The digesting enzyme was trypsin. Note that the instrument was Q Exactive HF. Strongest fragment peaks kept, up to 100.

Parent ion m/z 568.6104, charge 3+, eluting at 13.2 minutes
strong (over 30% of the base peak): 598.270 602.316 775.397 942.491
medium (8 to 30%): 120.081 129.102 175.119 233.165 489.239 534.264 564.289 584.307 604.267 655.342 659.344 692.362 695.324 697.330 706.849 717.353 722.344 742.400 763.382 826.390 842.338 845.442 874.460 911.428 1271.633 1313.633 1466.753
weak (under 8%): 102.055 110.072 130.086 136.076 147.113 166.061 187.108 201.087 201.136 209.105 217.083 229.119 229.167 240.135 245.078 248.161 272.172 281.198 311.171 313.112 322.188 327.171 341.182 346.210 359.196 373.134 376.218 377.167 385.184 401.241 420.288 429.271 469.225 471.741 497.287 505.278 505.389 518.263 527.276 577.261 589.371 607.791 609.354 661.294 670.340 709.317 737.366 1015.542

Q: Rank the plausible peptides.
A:
#1 FLEDEQPKDPEQTK (99%)

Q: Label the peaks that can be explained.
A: 147.113 [y1 +K], 248.161 [y2 +T], 376.218 [y3 +Q], 602.316 [y5 +PE], 717.353 [y6 +D], 845.442 [y7 +K], 942.491 [y8 +P], 471.741 [y8^2], 722.344 [y12^2], 129.102 [y1-H2O], 130.086 [y1-NH3], 359.196 [y3-NH3], 584.307 [y5-H2O], 233.165 [a2], 341.182 [int. PKD], 373.134 [int. DEQ], 102.055 [Imm-E], 120.081 [Imm-F]

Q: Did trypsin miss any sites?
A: 1 in total, after K8.